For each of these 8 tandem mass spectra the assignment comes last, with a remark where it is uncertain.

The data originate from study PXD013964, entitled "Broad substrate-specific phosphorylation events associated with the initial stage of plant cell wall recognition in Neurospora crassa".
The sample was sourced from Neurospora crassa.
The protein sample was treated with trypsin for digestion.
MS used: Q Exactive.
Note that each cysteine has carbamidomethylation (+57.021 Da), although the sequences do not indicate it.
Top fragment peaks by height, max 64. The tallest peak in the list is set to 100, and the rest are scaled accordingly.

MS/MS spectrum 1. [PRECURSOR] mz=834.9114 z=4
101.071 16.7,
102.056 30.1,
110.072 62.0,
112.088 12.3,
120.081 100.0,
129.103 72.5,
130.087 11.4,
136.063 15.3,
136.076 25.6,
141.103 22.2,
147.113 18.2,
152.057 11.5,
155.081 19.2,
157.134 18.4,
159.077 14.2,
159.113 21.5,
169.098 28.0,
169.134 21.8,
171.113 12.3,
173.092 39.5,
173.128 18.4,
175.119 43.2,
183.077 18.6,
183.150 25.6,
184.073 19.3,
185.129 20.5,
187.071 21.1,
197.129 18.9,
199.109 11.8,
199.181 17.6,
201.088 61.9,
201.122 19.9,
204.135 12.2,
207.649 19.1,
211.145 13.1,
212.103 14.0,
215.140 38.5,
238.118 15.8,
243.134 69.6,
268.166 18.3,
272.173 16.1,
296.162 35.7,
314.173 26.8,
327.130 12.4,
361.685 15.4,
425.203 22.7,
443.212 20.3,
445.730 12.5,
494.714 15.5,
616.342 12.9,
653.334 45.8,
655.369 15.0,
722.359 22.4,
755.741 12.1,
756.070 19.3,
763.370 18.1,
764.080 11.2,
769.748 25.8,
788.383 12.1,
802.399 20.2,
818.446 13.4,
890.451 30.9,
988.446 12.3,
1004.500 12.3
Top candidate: EALEIADASALLLHPNQFSITNPAS[+79.9663]PGGTHGK
P(correct): 90%
Runners-up: none
Assigned peaks: 120.08 [immonium F], 129.10 [y1-H2O], 243.13 [internal-LE], 110.07 [immonium H], 201.09 [b2], 653.33 [y7], 173.09 [a2], 215.14 [internal-IT], 296.16 [b3-H2O], 890.45 [y10-H3PO4], 102.06 [a1], 169.10 [internal-PA], 314.17 [b3], 425.20 [b4-H2O], 722.36 [y8-H3PO4], 141.10 [internal-PA-CO], 187.07 [internal-AD], 185.13 [internal-AL], 443.21 [b4], 201.12 [internal-SI], 155.08 [internal-PG], 197.13 [internal-IT-H2O], 183.08 [b2-H2O], 173.13 [internal-SI-CO], 157.13 [internal-AL-CO], 147.11 [y1], 101.07 [immonium Q], 494.71 [y10++], 361.69 [y8-H3PO4++], 159.08 [internal-AS], 212.10 [internal-PN], 445.73 [y10-H3PO4++], 1004.50 [y11-H3PO4], 204.14 [y2], 130.09 [y1-NH3]

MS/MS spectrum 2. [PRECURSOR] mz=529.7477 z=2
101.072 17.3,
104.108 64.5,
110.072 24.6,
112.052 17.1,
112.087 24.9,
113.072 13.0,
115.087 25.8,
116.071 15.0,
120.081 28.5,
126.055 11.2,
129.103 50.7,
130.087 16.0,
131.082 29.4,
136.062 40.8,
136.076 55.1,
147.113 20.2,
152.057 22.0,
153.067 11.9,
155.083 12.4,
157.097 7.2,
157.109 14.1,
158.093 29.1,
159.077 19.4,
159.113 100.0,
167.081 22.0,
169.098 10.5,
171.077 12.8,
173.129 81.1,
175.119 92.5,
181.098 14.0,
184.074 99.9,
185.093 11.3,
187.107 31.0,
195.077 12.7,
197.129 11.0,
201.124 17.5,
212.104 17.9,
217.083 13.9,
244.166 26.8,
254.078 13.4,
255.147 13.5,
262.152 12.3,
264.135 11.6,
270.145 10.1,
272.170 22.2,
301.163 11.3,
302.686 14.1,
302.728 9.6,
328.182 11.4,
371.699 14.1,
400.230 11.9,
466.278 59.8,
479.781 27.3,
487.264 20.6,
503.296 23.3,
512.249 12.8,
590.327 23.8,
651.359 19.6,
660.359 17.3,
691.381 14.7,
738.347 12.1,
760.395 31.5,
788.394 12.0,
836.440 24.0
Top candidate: SLS[+79.9663]TSGALSR
P(correct): 95%
Runners-up: none
Assigned peaks: 175.12 [y1], 173.13 [a2], 760.40 [y8-H3PO4], 158.09 [y1-NH3], 112.09 [immonium R-NH3], 590.33 [y6], 503.30 [y5], 201.12 [b2], 691.38 [y7], 157.11 [y1-H2O], 262.15 [y2], 270.15 [b3-H3PO4]

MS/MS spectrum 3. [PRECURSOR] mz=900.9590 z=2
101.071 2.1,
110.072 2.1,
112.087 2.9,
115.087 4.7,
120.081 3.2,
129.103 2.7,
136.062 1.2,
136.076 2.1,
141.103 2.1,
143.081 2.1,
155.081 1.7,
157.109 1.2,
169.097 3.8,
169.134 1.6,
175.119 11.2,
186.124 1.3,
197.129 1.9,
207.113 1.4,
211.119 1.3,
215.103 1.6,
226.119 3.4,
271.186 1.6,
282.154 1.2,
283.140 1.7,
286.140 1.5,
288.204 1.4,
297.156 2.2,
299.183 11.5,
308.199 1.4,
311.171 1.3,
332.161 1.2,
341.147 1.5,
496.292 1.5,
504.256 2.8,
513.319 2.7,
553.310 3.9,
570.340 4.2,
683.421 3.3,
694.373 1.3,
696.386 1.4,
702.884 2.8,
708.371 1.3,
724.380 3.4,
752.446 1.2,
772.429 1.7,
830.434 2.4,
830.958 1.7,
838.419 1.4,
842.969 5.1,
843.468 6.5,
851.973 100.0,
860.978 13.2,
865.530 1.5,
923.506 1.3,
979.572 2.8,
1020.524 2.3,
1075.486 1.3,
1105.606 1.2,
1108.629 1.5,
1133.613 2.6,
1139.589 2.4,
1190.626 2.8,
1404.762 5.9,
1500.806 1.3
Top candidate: AARPAQENIS[+79.9663]LGPQIR
P(correct): 99%
Runners-up: none
Assigned peaks: 851.97 [parent-H3PO4++], 299.18 [b3], 175.12 [y1], 1404.76 [y13-H3PO4], 115.09 [a2], 570.34 [y5], 553.31 [y5-NH3], 169.10 [internal-PA], 226.12 [internal-PQ], 724.38 [b7], 683.42 [y6], 112.09 [immonium R-NH3], 1190.63 [b12-H3PO4], 702.88 [y13-H3PO4++], 979.57 [y9-H3PO4], 513.32 [y4], 1133.61 [b11-H3PO4], 1020.52 [b10-H3PO4], 297.16 [internal-PAQ], 141.10 [internal-PA-CO], 101.07 [immonium Q], 143.08 [b2], 155.08 [internal-GP], 283.14 [internal-GPQ], 271.19 [a3], 1108.63 [y10-H3PO4], 865.53 [y8-H3PO4], 496.29 [y4-NH3], 288.20 [y2], 838.42 [b8], 708.37 [b14-H3PO4++], 282.15 [b3-NH3], 157.11 [y1-H2O], 752.45 [y7-H3PO4]

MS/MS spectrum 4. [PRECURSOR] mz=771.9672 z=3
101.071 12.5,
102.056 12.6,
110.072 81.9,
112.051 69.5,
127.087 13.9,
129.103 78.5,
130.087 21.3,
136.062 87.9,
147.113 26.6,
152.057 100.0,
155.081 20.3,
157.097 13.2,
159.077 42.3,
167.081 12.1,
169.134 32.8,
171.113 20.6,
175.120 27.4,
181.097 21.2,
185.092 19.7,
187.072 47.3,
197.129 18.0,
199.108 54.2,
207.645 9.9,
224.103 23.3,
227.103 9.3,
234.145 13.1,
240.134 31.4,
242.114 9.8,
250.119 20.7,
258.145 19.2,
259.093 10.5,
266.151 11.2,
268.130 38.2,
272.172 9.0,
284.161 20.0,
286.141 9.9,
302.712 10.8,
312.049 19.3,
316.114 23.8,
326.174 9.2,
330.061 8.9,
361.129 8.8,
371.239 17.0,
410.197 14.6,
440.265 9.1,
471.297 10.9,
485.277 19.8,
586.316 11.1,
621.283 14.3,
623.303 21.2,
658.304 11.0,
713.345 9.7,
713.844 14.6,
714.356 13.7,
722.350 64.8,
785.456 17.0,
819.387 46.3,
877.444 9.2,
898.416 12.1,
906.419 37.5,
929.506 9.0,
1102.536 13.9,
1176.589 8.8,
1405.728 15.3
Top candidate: DAEEKPEVHSGSATTS[+79.9663]S[+79.9663]HGEV
P(correct): 10%
Runners-up: DAEEKPEVHSGSATT[+79.9663]S[+79.9663]SHGEV - 5%; DAEEKPEVHSGSAT[+79.9663]TS[+79.9663]SHGEV - 5%; DAEEKPEVHSGSATT[+79.9663]SS[+79.9663]HGEV - 5%; another sequence or form - 75%
Positional isomers that this scan does not fully resolve.
Assigned peaks for the first candidate: 110.07 [immonium H], 187.07 [b2], 159.08 [a2], 316.11 [b3], 102.06 [immonium E], 898.42 [b8], 286.14 [y3-H2O]

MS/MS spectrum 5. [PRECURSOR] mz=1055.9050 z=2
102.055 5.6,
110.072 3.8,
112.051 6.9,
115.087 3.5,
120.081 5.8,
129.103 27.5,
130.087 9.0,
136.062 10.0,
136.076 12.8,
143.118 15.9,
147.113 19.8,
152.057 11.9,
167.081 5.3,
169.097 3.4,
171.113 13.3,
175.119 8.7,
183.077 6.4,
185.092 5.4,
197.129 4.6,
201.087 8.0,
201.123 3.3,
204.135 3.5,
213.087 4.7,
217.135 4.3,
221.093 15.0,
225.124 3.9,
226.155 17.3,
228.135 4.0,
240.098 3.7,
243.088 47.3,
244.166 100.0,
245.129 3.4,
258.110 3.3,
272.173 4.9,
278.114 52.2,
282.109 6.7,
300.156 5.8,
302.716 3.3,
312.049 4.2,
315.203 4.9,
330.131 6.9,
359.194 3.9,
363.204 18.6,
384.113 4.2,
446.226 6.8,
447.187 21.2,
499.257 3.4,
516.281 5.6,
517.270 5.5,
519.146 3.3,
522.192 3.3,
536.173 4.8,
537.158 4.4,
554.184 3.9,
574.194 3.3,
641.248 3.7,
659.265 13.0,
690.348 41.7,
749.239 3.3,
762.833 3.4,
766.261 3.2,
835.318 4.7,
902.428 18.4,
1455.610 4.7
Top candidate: YGGLPS[+79.9663]DNGST[+79.9663]PDPFSDPK
P(correct): 45%
Runners-up: YGGLPSDNGS[+79.9663]T[+79.9663]PDPFSDPK - 25%; YGGLPS[+79.9663]DNGS[+79.9663]TPDPFSDPK - 20%
Positional isomers that this scan does not fully resolve.
Assigned peaks for the first candidate: 244.17 [y2], 278.11 [b3], 690.35 [y6], 129.10 [y1-H2O], 447.19 [internal-DPFS], 147.11 [y1], 902.43 [y8], 226.16 [y2-H2O], 143.12 [internal-GL-CO], 221.09 [b2], 171.11 [internal-GL], 659.27 [internal-PDPFSD], 136.08 [immonium Y], 130.09 [y1-NH3], 446.23 [y4], 120.08 [immonium F], 185.09 [internal-PD-CO], 213.09 [internal-PD], 217.14 [internal-PF-CO], 228.14 [internal-GGL], 359.19 [y3], 245.13 [internal-PF]

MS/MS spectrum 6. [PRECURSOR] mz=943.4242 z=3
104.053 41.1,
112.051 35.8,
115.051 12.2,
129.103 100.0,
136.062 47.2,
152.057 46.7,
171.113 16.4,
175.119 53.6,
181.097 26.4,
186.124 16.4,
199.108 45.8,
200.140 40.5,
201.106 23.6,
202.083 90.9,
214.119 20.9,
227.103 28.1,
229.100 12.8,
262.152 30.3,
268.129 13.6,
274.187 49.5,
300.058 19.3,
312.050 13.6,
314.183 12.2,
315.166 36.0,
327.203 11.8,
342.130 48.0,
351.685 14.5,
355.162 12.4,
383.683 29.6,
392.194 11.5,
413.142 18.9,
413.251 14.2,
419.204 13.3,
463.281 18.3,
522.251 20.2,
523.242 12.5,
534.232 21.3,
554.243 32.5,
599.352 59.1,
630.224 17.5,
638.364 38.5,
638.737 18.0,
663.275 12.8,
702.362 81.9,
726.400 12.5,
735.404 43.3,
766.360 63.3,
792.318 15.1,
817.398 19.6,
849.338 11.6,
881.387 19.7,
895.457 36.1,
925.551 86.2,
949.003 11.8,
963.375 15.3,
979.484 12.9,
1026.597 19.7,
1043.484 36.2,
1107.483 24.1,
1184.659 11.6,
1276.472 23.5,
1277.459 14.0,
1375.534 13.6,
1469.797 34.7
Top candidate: MPPS[+79.9663]QSGS[+79.9663]PGSSVPTSSATPTKPVEVR
P(correct): 35%
Runners-up: MPPSQS[+79.9663]GS[+79.9663]PGSSVPTSSATPTKPVEVR - 35%; MPPS[+79.9663]QS[+79.9663]GSPGSSVPTSSATPTKPVEVR - 10%; another sequence or form - 20%
Positional isomers that this scan does not fully resolve.
Assigned peaks for the first candidate: 925.55 [y8], 599.35 [y5], 175.12 [y1], 274.19 [y2], 735.40 [y14++], 104.05 [immonium M], 1469.80 [y14], 201.11 [a2], 1026.60 [y9], 463.28 [y8++], 229.10 [b2], 523.24 [b5-H3PO4], 726.40 [y14-H2O++], 949.00 [y19++], 327.20 [internal-PTK], 1184.66 [y11]

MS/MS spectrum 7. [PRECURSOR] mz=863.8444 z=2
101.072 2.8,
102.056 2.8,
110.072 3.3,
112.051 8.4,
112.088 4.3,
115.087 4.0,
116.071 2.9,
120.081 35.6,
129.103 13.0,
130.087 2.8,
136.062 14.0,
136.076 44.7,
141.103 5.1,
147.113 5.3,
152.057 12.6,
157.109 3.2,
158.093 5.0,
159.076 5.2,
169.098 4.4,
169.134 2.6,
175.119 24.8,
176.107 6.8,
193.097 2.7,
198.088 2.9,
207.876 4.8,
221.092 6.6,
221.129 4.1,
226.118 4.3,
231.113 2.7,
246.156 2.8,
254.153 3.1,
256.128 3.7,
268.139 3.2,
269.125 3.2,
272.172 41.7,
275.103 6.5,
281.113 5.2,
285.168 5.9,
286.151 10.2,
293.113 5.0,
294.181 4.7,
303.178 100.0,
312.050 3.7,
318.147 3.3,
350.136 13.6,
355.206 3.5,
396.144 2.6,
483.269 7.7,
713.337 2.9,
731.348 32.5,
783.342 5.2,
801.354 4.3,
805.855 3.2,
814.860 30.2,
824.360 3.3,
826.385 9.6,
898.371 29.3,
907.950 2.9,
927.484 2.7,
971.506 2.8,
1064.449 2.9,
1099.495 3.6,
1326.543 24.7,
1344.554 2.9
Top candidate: [+42.0106]-SYGYGGRDPS[+79.9663]FDQR
P(correct): 99%
Runners-up: none
Assigned peaks: 303.18 [y2], 136.08 [immonium Y], 120.08 [immonium F], 731.35 [y6-H3PO4], 814.86 [parent-H3PO4++], 898.37 [b8], 175.12 [y1], 1326.54 [b12-H3PO4], 350.14 [b3], 286.15 [y2-NH3], 221.09 [internal-YG], 275.10 [b2-H2O], 285.17 [y2-H2O], 783.34 [b7], 293.11 [b2], 158.09 [y1-NH3], 112.09 [immonium R-NH3], 157.11 [y1-H2O], 1064.45 [b10-H3PO4], 102.06 [a1], 101.07 [immonium Q], 193.10 [internal-YG-CO]

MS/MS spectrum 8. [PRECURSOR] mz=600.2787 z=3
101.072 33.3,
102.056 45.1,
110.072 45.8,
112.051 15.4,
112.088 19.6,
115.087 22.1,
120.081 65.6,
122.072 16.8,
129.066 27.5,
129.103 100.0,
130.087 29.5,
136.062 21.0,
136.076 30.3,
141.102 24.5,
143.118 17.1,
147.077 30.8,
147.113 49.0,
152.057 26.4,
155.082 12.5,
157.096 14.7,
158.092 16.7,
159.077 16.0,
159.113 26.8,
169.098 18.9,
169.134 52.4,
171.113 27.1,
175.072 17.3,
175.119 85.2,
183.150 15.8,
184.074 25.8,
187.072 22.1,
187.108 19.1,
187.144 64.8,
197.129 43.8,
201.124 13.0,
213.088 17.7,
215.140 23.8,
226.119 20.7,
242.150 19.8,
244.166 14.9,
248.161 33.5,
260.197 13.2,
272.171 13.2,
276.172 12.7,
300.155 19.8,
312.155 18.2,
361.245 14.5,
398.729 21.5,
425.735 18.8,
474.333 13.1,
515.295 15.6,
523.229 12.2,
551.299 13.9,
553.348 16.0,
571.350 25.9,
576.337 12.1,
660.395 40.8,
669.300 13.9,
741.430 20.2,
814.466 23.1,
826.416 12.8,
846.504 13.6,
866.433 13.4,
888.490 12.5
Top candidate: ERES[+79.9663]GQGESVADLLTK
P(correct): 80%
Runners-up: ERESGQGES[+79.9663]VADLLTK - 10%
Positional isomers that this scan does not fully resolve.
Assigned peaks for the first candidate: 129.10 [y1-H2O], 147.11 [y1], 102.06 [a1], 660.40 [y6], 248.16 [y2], 101.07 [immonium Q], 130.09 [y1-NH3], 571.35 [y5-H2O], 112.09 [immonium R-NH3], 361.25 [y3], 669.30 [b6-H3PO4], 846.50 [y8], 474.33 [y4]